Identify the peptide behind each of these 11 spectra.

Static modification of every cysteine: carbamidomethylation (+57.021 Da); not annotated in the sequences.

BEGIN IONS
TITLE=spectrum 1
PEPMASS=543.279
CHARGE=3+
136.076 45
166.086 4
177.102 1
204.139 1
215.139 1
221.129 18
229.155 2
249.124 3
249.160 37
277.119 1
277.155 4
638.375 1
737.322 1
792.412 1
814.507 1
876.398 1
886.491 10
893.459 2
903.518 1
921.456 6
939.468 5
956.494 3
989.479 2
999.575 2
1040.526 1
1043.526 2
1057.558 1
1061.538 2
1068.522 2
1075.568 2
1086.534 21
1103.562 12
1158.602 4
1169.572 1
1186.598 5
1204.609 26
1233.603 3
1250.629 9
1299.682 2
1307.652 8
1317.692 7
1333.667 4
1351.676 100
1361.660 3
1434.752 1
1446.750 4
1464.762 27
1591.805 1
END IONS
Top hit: YITFPIRRDNGEF
Estimated confidence: 99%
Modified residues: none
Calculated monoisotopic mass: 1626.8154 Da
Share of listed intensity explained: 74%
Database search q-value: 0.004
Ions assigned: 1351.676 y11, 136.076 Y immonium, 249.160 a2, 1464.762 y12, 1086.534 y9-17, 221.129 int TF-28, 1103.562 y9, 1250.629 y10, 1446.750 y12-18, 277.155 b2, 1333.667 y11-18, 166.086 y1, 249.124 int TF, 1233.603 y10-17, 989.479 y8-17, 277.119 y2-18, 215.139 int IT, 737.322 y6, 876.398 y7-17, 638.375 int PIRRD

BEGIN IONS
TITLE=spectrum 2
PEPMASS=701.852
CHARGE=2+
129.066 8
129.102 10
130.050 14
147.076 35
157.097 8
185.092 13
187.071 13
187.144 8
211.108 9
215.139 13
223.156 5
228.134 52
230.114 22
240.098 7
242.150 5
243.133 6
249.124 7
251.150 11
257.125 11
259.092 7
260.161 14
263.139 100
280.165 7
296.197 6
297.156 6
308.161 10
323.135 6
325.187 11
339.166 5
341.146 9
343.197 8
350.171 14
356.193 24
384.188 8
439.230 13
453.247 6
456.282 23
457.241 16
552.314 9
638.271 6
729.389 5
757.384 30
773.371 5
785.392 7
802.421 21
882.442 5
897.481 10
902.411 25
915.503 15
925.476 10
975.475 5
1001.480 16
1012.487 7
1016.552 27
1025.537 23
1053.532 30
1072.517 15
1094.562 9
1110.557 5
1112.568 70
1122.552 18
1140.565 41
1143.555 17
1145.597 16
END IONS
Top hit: AGEETIRPAQSPF
Estimated confidence: 99%
Modified residues: none
Calculated monoisotopic mass: 1401.6888 Da
Share of listed intensity explained: 49%
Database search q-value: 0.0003
Ions assigned: 263.139 y2, 1112.568 a11, 1140.565 b11, 757.384 b7, 1053.532 b10, 1016.552 y9, 1025.537 a10, 230.114 a3, 802.421 y7, 1122.552 b11-18, 1145.597 y10, 915.503 y8, 350.171 y3, 897.481 a9, 925.476 b9, 129.066 b2, 384.188 int PAQS, 240.098 b3-18, 785.392 y7-17, 297.156 int PAQ, 729.389 a7

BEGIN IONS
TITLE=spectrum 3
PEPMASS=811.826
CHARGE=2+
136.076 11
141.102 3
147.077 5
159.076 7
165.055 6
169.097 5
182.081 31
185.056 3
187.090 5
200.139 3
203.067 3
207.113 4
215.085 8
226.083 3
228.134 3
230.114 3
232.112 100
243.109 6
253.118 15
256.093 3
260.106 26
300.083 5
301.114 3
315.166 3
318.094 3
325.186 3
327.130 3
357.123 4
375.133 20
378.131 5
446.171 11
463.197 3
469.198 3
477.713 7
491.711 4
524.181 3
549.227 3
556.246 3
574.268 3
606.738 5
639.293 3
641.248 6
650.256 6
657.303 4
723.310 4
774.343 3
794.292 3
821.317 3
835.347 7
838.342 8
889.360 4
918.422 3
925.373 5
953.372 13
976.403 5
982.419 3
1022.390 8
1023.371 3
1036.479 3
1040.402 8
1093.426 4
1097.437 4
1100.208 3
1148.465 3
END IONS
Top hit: CVDAKM(ox)NFDDSAAY
Estimated confidence: 99%
Modified residues: oxidation on M6
Calculated monoisotopic mass: 1621.6389 Da
Share of listed intensity explained: 67%
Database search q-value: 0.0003
Ions assigned: 232.112 a2, 182.081 y1, 260.106 b2, 375.133 b3, 253.118 y2, 446.171 b4, 136.076 Y immonium, 835.347 b7, 159.076 int SA, 641.248 y6, 650.256 b11^2, 300.083 int DDS-18, 606.738 b10^2, 378.131 int FDD, 357.123 b3-18, 657.303 b6-64, 723.310 y13-17^2, 1097.437 b9, 491.711 b8^2, 1148.465 b10-64, 230.114 int SAA, 203.067 int DS, 524.181 int M(ox)NFD, 574.268 b5, 315.166 int DAK, 549.227 b9^2, 982.419 b8, 318.094 int DDS, 200.139 int AK, 918.422 b8-64, 185.056 int DS-18

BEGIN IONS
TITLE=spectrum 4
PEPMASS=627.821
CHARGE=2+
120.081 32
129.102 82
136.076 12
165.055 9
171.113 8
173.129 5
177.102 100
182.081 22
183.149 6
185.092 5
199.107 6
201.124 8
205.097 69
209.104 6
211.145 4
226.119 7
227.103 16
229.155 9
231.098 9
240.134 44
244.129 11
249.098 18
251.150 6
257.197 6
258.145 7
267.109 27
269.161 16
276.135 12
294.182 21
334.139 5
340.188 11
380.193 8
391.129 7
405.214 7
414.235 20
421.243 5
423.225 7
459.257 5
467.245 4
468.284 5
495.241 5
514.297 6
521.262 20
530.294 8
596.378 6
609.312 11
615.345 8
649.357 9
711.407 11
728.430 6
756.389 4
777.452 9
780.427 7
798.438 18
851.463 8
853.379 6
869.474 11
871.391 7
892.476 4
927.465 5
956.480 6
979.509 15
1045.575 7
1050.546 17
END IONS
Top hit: GFASDKKPELY
Estimated confidence: 99%
Modified residues: none
Calculated monoisotopic mass: 1253.6292 Da
Share of listed intensity explained: 39%
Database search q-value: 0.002
Ions assigned: 177.102 a2, 205.097 b2, 120.081 F immonium, 182.081 y1, 521.262 y4, 1050.546 y9, 979.509 y8, 276.135 b3, 136.076 Y immonium, 340.188 int PEL, 777.452 y6, 649.357 y5, 459.257 int SDKK, 468.284 int KPEL, 892.476 y7

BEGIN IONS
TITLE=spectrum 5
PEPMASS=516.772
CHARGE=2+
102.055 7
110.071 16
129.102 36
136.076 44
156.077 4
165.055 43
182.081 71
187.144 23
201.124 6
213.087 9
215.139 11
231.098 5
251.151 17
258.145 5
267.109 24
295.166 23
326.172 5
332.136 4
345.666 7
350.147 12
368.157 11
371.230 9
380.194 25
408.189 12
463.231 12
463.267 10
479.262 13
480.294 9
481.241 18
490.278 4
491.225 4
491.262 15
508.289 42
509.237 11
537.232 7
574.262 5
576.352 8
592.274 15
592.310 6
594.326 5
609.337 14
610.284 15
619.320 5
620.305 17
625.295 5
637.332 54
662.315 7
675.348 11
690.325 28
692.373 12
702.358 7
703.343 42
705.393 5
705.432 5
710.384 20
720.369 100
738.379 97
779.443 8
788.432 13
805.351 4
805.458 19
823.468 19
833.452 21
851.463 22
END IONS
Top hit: KEIHETLY
Estimated confidence: 99%
Modified residues: none
Calculated monoisotopic mass: 1031.5288 Da
Share of listed intensity explained: 68%
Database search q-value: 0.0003
Ions assigned: 720.369 b6-18, 738.379 b6, 182.081 y1, 637.332 b5, 136.076 Y immonium, 508.289 b4, 380.194 int EIH, 267.109 int HE, 187.144 int TL-28, 295.166 y2, 851.463 b7, 833.452 b7-18, 710.384 a6, 823.468 a7, 481.241 int IHET, 620.305 b5-17, 251.151 int IH, 110.071 H immonium, 491.262 b4-17, 609.337 a5, 350.147 int HET-18, 368.157 int HET, 509.237 int EIHE, 215.139 int TL, 480.294 a4, 213.087 int ET-18, 371.230 b3, 102.055 E immonium, 662.315 y5, 619.320 b5-18, 231.098 int ET, 258.145 b2, 490.278 b4-18

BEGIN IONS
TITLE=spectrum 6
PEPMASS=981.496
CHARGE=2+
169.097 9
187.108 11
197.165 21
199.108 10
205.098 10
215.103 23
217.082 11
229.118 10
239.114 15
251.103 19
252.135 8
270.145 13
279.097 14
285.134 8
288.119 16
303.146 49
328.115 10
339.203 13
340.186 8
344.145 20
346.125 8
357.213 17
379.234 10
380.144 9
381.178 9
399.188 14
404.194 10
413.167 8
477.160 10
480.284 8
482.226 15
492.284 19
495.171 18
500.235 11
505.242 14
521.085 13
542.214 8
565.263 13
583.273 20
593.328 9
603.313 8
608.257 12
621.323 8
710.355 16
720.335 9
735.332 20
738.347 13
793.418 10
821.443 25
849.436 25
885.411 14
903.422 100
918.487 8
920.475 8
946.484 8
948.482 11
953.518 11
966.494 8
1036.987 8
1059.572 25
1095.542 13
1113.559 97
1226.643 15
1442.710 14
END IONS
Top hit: KIDYTDIPLPATETTHF
Estimated confidence: 99%
Modified residues: none
Calculated monoisotopic mass: 1960.9782 Da
Share of listed intensity explained: 65%
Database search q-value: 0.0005
Ions assigned: 903.422 y8, 1113.559 y10, 303.146 y2, 821.443 a7, 1059.572 b9, 849.436 b7, 735.332 y6, 251.103 int DY-28, 495.171 int DYTD, 357.213 b3, 239.114 int TH, 1226.643 y11, 279.097 int DY, 1442.710 y13, 885.411 y8-18, 505.242 y4, 399.188 int PATE, 1095.542 y10-18, 270.145 int PAT, 339.203 b3-18, 500.235 int PATET, 217.082 int TD, 404.194 y3, 229.118 int ID, 379.234 int PLPA, 169.097 int PA, 380.144 int DYT, 593.328 a5, 285.134 y2-18, 621.323 b5, 480.284 int PLPAT, 946.484 b8, 340.186 b3-17, 252.135 int PAT-18, 603.313 b5-18

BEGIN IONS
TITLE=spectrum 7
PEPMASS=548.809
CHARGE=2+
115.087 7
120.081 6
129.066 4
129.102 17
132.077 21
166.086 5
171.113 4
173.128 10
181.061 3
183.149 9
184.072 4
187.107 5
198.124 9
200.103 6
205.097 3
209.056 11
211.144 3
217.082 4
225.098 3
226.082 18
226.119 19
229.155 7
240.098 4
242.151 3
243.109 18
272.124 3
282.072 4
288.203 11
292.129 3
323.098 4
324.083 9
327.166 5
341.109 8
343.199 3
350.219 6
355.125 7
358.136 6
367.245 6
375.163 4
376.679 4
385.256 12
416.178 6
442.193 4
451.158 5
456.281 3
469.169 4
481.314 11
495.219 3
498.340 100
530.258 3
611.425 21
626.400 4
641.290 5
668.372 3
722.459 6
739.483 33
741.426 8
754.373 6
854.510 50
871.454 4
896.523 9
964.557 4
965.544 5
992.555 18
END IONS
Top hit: NQDQLPIRL
Estimated confidence: 99%
Modified residues: none
Calculated monoisotopic mass: 1095.6037 Da
Share of listed intensity explained: 52%
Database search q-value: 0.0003
Ions assigned: 498.340 y4, 854.510 y7, 739.483 y6, 611.425 y5, 226.082 b2-17, 243.109 b2, 288.203 y2, 481.314 y4-17, 183.149 int LP-28, 341.109 b3-17, 367.245 int PIR, 722.459 y6-17, 358.136 b3, 965.544 y8-17, 964.557 y8-18, 469.169 b4-17, 211.144 int LP, 242.151 int QL, 225.098 b2-18

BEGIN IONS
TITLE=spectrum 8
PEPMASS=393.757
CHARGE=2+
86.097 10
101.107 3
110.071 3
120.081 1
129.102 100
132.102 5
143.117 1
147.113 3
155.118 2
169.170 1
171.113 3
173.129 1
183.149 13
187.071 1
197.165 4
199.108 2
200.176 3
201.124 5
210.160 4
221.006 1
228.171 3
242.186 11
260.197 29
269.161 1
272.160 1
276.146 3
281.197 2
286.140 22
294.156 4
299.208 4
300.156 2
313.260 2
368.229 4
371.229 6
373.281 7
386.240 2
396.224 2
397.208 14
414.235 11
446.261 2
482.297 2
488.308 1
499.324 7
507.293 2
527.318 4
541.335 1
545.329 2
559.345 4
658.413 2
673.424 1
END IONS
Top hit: KVADIKL
Estimated confidence: 99%
Modified residues: none
Calculated monoisotopic mass: 785.5011 Da
Share of listed intensity explained: 48%
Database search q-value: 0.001
Ions assigned: 260.197 y2, 286.140 int VAD, 397.208 b4-17, 414.235 b4, 242.186 y2-18, 86.097 L/I immonium, 499.324 a5, 373.281 y3, 132.102 y1, 299.208 b3, 559.345 y5, 527.318 b5, 210.160 b2-18, 200.176 a2, 101.107 a1, 228.171 b2, 300.156 int ADI, 199.108 b4-17^2, 396.224 b4-18, 386.240 a4, 281.197 b3-18, 658.413 y6, 488.308 y4, 541.335 y5-18

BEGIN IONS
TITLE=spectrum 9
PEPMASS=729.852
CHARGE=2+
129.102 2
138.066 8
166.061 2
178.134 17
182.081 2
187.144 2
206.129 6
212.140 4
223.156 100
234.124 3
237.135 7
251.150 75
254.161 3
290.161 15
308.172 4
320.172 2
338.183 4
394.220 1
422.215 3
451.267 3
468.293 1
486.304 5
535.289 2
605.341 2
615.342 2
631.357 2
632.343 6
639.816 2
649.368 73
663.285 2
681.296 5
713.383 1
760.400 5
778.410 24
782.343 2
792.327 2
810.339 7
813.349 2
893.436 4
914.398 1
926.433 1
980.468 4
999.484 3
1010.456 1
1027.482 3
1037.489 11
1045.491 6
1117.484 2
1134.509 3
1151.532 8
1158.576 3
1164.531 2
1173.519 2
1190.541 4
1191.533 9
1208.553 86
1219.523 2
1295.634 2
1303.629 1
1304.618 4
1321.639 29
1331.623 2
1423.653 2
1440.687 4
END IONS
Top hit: HLGNGSDEPRTLY
Estimated confidence: 90%
Alternative assignments: HLGNGSDEPTRLY, 10%
Modified residues: none
Calculated monoisotopic mass: 1457.6899 Da
Share of listed intensity explained: 82%
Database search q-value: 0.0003
Ions assigned, taking the likeliest candidate: 223.156 a2, 1208.553 y11, 251.150 b2, 649.368 y5, 1321.639 y12, 778.410 y6, 290.161 b3-18, 1037.489 y9, 1191.533 y11-17, 1151.532 y10, 810.339 b8, 632.343 y5-17, 681.296 b7, 760.400 y6-18, 308.172 b3, 893.436 y7, 1190.541 y11-18, 1304.618 y12-17, 980.468 y8, 254.161 int PR, 1134.509 y10-17, 422.215 b4, 1164.531 b11, 792.327 b8-18, 182.081 y1, 782.343 a8, 631.357 y5-18, 535.289 y4-17, 663.285 b7-18, 1303.629 y12-18, 394.220 a4, 468.293 int PRTL

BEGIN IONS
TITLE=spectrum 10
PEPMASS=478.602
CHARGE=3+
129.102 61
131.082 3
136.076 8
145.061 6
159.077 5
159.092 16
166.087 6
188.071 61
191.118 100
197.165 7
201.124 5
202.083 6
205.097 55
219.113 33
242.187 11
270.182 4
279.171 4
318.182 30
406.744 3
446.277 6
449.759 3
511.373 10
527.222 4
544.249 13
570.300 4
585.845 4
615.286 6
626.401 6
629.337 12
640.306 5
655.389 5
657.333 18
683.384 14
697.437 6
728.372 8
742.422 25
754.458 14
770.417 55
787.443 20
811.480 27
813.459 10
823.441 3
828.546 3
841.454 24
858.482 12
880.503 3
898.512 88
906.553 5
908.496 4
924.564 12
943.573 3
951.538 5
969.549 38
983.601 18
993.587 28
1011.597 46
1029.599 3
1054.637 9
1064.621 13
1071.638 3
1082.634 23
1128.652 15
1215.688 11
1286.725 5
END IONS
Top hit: FASGGADRIIKIW
Estimated confidence: 99%
Modified residues: none
Calculated monoisotopic mass: 1432.7827 Da
Share of listed intensity explained: 28%
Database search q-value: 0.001
Ions assigned: 191.118 a2, 205.097 y1, 219.113 b2, 318.182 y2, 159.092 W immonium, 1128.652 y10, 1215.688 y11, 511.373 int RIIK, 202.083 int SGG, 446.277 y3, 1286.725 y12, 1071.638 y9, 943.573 y7, 828.546 y6

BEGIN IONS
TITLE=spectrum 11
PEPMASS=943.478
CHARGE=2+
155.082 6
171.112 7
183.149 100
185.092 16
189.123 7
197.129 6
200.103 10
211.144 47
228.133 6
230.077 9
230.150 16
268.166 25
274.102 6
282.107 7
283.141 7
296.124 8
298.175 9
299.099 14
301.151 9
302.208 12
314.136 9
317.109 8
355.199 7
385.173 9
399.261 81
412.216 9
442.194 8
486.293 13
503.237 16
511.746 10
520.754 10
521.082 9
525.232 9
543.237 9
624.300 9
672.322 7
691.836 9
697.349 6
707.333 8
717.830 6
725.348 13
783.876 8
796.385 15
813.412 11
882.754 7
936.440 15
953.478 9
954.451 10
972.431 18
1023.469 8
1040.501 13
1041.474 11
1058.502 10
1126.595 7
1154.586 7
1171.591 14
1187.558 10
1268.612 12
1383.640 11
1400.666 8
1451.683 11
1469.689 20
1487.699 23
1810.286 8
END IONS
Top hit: QATKPDTAGTSLNDSPIGL
Estimated confidence: 99%
Modified residues: none
Calculated monoisotopic mass: 1884.9429 Da
Share of listed intensity explained: 77%
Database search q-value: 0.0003
Ions assigned: 183.149 int PI-28, 399.261 y4, 211.144 int PI, 268.166 int PIG, 1487.699 b15, 1469.689 b15-18, 230.150 int TK, 185.092 int SP, 796.385 b8-17, 1171.591 b12, 299.099 int NDS-18, 725.348 b7-17, 486.293 y5, 1040.501 b11-18, 1268.612 b13-17, 302.208 y3, 1383.640 b14-17, 813.412 b8, 1058.502 b11, 520.754 b11-18^2, 954.451 b10-17, 200.103 b2, 314.136 int PDT, 301.151 b3, 412.216 b4-17, 298.175 int SPI, 624.300 b6-17, 543.237 int PDTAGT, 230.077 int ND, 691.836 b14-18^2, 385.173 int PDTA, 1400.666 b14, 442.194 int PDTAG, 296.124 int PDT-18, 317.109 int NDS, 783.876 b16-18^2, 189.123 y2, 283.141 b3-18, 355.199 int SPIG, 171.112 y2-18, 697.349 y7-18, 228.133 int LN

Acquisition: Sample origin: Caenorhabditis elegans. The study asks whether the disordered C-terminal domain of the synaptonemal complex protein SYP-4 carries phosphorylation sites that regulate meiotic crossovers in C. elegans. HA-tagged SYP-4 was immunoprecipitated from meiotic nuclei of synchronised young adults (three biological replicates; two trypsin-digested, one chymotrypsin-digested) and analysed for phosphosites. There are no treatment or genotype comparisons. Enzymatic digestion was performed using chymotrypsin.